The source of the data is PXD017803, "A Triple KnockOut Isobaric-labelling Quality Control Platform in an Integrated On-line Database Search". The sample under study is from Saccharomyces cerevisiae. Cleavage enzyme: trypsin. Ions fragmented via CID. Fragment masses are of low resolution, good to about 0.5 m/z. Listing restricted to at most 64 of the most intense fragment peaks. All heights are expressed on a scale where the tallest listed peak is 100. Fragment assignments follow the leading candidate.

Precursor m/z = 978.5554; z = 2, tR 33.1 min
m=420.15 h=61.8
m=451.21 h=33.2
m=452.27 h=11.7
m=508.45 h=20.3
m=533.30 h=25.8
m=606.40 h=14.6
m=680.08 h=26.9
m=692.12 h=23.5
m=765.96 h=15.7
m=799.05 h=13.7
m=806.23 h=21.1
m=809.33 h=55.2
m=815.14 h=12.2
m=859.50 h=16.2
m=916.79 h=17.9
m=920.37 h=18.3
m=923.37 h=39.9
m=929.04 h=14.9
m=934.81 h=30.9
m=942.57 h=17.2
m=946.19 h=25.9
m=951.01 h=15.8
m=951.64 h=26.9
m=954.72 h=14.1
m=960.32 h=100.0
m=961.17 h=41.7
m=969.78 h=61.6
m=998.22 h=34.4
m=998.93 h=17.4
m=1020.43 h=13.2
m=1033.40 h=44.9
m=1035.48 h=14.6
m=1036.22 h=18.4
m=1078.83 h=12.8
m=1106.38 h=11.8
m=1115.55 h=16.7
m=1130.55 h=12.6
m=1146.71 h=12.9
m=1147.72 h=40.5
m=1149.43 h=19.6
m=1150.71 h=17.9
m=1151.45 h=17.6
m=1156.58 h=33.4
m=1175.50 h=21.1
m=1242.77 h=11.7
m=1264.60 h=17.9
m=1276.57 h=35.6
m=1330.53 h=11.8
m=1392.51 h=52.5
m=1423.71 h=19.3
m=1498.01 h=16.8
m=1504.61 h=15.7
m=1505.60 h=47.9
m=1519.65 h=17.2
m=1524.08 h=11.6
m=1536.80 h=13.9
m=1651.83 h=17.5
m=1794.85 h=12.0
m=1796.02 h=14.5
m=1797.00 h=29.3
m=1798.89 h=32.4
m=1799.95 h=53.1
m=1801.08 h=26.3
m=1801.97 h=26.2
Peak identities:
b1: 420.15
y1: 451.21
y1+i: 452.27
b2: 533.30
b3: 680.08
y3: 692.12
y4: 806.23
b4: 809.33
y5: 920.37
b5: 923.37
parent-18^2: 969.78
y6: 1033.40
y7-17: 1130.55
y7: 1147.72
b7: 1150.71
b8: 1264.60
y8: 1276.57
b9: 1392.51
y9: 1423.71
b10: 1505.60
y10-17: 1519.65
y10: 1536.80
Proposed peptides:
#1 [iTRAQ8plex]-DIFENLNNQLK[iTRAQ8plex] (prob. 0.99)
Theoretical neutral mass: 1955.0937 Da; Intensity explained: 43%; Bonds covered: 10 of 10; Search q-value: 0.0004; Protein match: Reduced viability upon starvation protein 161 (RVS161, P25343); Location: 177-187; Protein's organism: Saccharomyces cerevisiae; Observed mass: 1955.096 Da; Order not shown by the fragments: none